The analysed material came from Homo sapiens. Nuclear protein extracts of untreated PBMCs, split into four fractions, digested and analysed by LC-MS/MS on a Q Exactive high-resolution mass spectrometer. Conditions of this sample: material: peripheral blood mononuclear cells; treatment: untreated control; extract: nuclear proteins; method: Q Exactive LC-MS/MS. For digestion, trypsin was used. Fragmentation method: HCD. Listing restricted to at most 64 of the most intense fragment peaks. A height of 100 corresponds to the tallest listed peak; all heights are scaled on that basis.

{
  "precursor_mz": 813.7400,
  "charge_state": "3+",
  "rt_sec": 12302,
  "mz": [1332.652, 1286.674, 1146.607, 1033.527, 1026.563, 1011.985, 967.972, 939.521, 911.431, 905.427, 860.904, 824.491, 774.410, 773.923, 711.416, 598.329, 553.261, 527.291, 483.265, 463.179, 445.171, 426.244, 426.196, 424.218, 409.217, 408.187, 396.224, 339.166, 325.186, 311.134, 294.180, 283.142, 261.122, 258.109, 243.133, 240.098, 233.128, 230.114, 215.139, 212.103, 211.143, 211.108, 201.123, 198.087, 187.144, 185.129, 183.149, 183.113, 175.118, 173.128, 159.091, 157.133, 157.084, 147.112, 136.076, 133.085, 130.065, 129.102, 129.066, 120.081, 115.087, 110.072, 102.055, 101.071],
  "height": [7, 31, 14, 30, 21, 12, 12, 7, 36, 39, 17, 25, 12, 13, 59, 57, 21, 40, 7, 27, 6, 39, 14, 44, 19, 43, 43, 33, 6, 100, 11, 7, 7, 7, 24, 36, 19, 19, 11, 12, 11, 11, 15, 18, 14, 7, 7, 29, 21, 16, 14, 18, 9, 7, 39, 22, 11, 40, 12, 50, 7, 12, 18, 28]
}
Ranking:
1. (-17.03)-QQAIELTQEEPYSDIIATPGPR | 99%
PTMs: cyclisation to pyroglutamate on the N-terminus; Calculated mass: 2438.1965 Da; Error: +0.7 ppm; Backbone bonds with an ion: 13 of 21; Source protein: Double-strand-break repair protein rad21 homolog (RAD21, O60216); Residues: 606-627; Organism: Homo sapiens; Residues the ladder does not order: Q1-Q2, L6-E10, P11-Y12, P19-P21
Peak identities:
mz,ion
101.071,imm Q
102.055,imm E
136.076,imm Y
157.133,int. AI-CO
175.118,y1
185.129,int. AI
187.144,int. LT-CO
212.103,a2
215.139,int. LT
230.114,int. TQ
233.128,int. PY-CO
240.098,b2
243.133,int. IE
258.109,int. QE
261.122,int. PY
283.142,a3
311.134,b3
396.224,a4
409.217,y4-NH3
424.218,b4
426.244,y4
463.179,int. PYSD
527.291,y5
553.261,b5
598.329,y6
711.416,y7
824.491,y8
939.521,y9
1026.563,y10
1286.674,y12